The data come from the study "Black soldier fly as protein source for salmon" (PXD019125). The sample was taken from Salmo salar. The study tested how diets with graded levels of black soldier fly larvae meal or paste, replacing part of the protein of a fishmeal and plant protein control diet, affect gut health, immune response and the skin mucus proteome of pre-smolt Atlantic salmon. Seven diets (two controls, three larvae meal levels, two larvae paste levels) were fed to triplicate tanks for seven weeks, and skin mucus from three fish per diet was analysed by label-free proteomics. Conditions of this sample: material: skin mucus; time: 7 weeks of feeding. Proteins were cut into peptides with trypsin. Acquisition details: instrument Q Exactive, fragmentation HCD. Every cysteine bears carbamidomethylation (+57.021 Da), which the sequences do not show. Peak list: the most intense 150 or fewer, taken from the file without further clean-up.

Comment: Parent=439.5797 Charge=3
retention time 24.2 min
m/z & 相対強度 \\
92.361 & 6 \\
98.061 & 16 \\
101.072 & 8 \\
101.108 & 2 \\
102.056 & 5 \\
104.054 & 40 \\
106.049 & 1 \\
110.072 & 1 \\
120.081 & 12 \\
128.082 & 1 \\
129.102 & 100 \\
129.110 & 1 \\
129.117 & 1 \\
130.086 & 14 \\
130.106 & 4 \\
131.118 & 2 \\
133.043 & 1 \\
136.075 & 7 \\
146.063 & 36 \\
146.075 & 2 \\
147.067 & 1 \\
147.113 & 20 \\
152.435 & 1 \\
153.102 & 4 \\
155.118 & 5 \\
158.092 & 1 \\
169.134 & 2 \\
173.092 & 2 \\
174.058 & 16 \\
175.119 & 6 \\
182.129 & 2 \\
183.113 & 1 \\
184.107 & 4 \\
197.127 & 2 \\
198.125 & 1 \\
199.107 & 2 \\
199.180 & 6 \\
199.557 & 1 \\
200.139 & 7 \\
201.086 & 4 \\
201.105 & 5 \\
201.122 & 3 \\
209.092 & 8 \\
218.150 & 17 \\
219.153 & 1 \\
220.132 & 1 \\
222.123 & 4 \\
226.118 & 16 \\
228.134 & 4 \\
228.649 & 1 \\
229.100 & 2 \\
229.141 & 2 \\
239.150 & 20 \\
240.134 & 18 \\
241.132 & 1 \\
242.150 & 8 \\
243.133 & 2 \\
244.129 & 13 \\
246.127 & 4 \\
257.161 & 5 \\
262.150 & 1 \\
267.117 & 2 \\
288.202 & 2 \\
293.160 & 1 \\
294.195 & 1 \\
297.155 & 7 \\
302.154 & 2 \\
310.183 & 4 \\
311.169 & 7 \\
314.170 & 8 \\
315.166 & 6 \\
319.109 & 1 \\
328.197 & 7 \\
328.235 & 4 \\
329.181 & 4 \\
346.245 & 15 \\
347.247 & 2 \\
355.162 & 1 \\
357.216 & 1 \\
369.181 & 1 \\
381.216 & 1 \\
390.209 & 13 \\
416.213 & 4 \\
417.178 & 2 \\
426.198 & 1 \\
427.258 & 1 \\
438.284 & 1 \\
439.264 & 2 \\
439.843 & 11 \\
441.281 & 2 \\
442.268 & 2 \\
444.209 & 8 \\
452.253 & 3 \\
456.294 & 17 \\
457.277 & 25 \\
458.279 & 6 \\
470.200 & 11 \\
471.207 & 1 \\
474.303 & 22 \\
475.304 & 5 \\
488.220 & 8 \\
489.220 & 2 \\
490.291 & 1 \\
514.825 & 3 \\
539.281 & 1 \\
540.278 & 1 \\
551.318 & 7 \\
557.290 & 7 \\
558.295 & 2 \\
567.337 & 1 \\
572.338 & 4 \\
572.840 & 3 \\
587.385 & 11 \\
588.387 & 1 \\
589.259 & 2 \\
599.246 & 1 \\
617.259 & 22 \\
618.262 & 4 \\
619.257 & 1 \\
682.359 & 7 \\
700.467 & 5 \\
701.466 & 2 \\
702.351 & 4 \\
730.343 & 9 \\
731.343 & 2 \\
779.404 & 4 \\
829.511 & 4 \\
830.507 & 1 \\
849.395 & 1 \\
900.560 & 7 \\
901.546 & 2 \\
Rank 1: (ac)-MDKAELIQKAK
P(correct): 99%
Alternative assignments: nothing close
Mass error: +0.2 ppm
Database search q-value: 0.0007
Source protein: 14-3-3 protein theta (1433B, B5XDE4)
Location: 1-11
Order not shown by the fragments: none
Fragment annotation: y1-H2O+ 129.102; immonium M 104.054; a1+ 146.063; y4-NH3+ 457.277; b5+ 617.259; y4+ 474.303; y1+ 147.113; y2+ 218.150; y4-H2O+ 456.294; b1+ 174.058; y3+ 346.245; y1-NH3+ 130.086; int. DK 244.129; y5+ 587.385; b4-H2O+ 470.200; b6+ 730.343; int. AEL 314.170; immonium Q 101.072; b4+ 488.220; b3++ 209.092; int. IQ 242.150; int. DKAE 444.209; int. QKA 328.197; y8+ 900.560; int. KAE-H2O 311.169; y2-H2O+ 200.139; y4-NH3+ iso1 458.279; int. DKA 315.166; immonium E 102.056; int. QK 257.161; y4+ iso1 475.304; y6+ 700.467; int. AE 201.086; b5+ iso1 618.262; y7+ 829.511; int. KAE 329.181; y10++ 572.338; a6+ 702.351; y3-H2O+ 328.235; y10++ iso1 572.840; y9++ 514.825; y2-NH3+ 201.122; y4-NH3++ 229.141; int. IQKA 441.281; y8-NH3++ 442.268; y6+ iso1 701.466; int. AE-CO 173.092; b4+ iso1 489.220; b3+ 417.178; b6+ iso1 731.343; int. EL 243.133; immonium K 101.108; y3+ iso1 347.247; b4-H2O+ iso1 471.207; y5+ iso1 588.387; int. AELI 427.258; y5++ 294.195; a1+ iso1 147.067; y7+ iso1 830.507; y2+ iso1 219.153; b5-H2O+ 599.246